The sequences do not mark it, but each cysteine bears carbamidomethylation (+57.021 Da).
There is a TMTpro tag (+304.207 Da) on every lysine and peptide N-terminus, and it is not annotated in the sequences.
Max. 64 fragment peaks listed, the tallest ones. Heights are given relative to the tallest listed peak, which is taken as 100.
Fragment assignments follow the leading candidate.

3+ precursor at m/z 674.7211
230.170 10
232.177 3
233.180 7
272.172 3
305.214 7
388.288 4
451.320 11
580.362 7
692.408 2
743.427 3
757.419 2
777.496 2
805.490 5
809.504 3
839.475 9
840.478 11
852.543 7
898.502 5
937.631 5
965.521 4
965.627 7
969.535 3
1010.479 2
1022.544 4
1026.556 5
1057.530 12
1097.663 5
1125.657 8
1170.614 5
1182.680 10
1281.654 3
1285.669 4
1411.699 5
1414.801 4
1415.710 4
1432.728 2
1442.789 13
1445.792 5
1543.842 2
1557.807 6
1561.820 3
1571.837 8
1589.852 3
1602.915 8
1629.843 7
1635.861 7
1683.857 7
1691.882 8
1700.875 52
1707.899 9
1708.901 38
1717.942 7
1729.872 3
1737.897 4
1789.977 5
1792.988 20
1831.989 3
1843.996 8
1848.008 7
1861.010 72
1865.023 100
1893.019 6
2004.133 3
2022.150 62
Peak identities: 2022.150: parent, 1442.789: b7, 1057.530: y6, 840.478: y4, 451.320: y1, 1182.680: b5, 1571.837: b8, 1125.657: b4, 1602.915: y8, 580.362: y2, 965.627: b3, 305.214: intact tag, 852.543: b2, 1170.614: y7, 1097.663: a4, 937.631: a3, 1414.801: a7, 743.427: y3, 1543.842: a8
Ranking: {"DKLCGPYEK": "99%"}
Mods: only the fixed ones | Theoretical neutral mass: 2021.1437 Da | Share of listed intensity explained: 29% | Source protein: Heat shock protein 105 kDa (Hsph1, Q66HA8) | Protein's organism: Rattus norvegicus | Neutral mass: 2021.141 Da | Stretches of unproven order: none

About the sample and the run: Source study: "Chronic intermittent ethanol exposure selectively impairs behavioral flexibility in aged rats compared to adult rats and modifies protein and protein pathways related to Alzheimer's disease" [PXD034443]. The sample is from Rattus norvegicus. Digest: trypsin. The measurements were made on Q Exactive HF.